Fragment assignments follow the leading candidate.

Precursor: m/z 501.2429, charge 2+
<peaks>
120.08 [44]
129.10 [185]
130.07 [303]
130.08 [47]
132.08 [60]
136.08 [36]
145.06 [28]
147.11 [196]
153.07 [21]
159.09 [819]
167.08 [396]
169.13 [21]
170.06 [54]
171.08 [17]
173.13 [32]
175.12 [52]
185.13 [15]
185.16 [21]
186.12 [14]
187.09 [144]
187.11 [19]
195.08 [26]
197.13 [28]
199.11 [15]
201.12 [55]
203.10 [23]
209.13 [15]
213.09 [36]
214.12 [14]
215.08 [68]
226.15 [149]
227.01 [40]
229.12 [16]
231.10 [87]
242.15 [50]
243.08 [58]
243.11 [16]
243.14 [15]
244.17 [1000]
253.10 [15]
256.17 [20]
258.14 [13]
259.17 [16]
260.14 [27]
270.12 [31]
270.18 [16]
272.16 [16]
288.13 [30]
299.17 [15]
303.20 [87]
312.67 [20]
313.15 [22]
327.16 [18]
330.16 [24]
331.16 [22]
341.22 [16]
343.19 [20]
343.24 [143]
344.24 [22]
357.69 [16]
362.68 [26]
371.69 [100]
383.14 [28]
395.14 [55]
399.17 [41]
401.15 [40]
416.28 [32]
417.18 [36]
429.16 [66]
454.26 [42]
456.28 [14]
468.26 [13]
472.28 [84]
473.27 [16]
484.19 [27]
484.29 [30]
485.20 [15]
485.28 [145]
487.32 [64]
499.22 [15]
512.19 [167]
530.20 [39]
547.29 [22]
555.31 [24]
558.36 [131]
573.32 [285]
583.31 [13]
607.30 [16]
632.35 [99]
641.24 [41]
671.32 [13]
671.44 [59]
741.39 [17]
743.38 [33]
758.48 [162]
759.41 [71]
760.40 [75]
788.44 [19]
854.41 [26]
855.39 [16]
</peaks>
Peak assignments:
147.11 y1 +K
244.17 y2 +P
343.24 y3 +V
472.28 y4 +E
573.32 y5 +T
759.41 y6 +W
243.08 b2 +(pyro)-EM
429.16 b3 +W
530.20 b4 +T
129.10 y1-H2O
130.08 y1-NH3
226.15 y2-H2O
454.26 y4-H2O
555.31 y5-H2O
741.39 y6-H2O
371.69 y6-NH3²⁺
512.19 b4-H2O
641.24 b5-H2O
215.08 a2
169.13 int VP-CO
197.13 int VP
201.12 int EV-CO
203.10 int TE-CO
213.09 int TE-H2O
229.12 int EV
231.10 int TE
260.14 int WT-CO
270.12 int WT-H2O
288.13 int WT
330.16 int TEV
399.17 int WTE-H2O
417.18 int WTE
159.09 imm W
Proposed sequence: (pyro)-EMWTEVPK
Probability correct: 75%

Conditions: The sample comes from Homo sapiens. Digested with trypsin. Fragmentation was carried out by HCD, with Orbitrap Exploris 480 as the instrument.